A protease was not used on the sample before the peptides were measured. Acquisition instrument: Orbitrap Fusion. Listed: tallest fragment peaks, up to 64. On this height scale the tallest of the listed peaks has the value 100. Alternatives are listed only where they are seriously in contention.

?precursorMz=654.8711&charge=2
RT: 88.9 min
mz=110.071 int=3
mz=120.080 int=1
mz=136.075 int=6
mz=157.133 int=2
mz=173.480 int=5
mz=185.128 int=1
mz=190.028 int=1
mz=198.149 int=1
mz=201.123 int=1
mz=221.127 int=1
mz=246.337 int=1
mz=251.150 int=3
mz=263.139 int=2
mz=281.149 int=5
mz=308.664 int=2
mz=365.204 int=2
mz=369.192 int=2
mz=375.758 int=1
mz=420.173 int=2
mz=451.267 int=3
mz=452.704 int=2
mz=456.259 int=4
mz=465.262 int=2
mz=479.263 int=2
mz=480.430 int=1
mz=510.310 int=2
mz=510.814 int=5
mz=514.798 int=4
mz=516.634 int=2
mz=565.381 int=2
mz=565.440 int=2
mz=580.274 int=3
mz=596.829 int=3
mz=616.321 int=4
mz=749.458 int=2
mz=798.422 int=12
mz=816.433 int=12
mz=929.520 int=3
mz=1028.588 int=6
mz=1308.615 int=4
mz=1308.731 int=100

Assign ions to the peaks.
281.149 y2+; 251.150 b2+; 479.263 b4+; 616.321 b5+; 308.664 b5++; 365.204 b6++; 816.433 b7+; 929.520 b8+; 465.262 b8++; 1028.588 b9+; 514.798 b9++; 263.139 y2-H2O+; 798.422 b7-H2O+; 456.259 b8-H2O++; 451.267 a4+; 1308.731 precursor+; 110.071 imm H; 136.075 imm Y

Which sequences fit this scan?
HLLDHLSIVYV
How sure: near certain, 99%

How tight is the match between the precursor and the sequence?
m/z (calc) = 654.8692; error = +3.0 ppm.

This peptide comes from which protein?
Transmembrane protein 131-like (TMEM131L, A2VDJ0), residues 279 to 289.

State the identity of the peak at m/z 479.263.
m/z: 479.263 | Ion: b4+ | Description: the first 4 residues (HLLD), charge 1+

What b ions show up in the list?
b2, b4, b5, b6, b7, b8 and b9.